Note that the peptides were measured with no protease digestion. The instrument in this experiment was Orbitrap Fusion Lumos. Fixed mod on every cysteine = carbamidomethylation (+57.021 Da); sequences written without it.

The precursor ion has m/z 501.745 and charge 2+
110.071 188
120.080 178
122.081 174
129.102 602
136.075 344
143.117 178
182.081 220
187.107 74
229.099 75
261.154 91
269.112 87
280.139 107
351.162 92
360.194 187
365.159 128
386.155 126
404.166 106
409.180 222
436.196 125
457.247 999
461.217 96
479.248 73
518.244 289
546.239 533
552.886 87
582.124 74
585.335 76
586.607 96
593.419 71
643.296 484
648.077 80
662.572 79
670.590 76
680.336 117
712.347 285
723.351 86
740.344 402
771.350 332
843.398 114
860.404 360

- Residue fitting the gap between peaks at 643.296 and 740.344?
  It works out to 97.048, which fits proline (P) (residue mass 97.053).

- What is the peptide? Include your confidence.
  AAHEHPPML
Assignment confidence: 99%
Lower-ranked matches: none close

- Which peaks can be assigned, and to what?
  [(360.194, "y(3)"), (457.247, "y(4)"), (723.351, "y(6)"), (860.404, "y(7)"), (280.139, "b(3)"), (409.180, "b(4)"), (546.239, "b(5)"), (643.296, "b(6)"), (740.344, "b(7)"), (436.196, "b(8)++"), (518.244, "a(5)"), (712.347, "a(7)"), (229.099, "int PM"), (386.155, "int HEH-H2O"), (404.166, "int HEH"), (110.071, "imm. H")]

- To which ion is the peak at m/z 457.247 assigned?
  You are looking at y(4) at m/z 457.247, which corresponds to the last 4 residues (PPML), charge 1+.

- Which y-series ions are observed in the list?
  y3, y4, y6 and y7.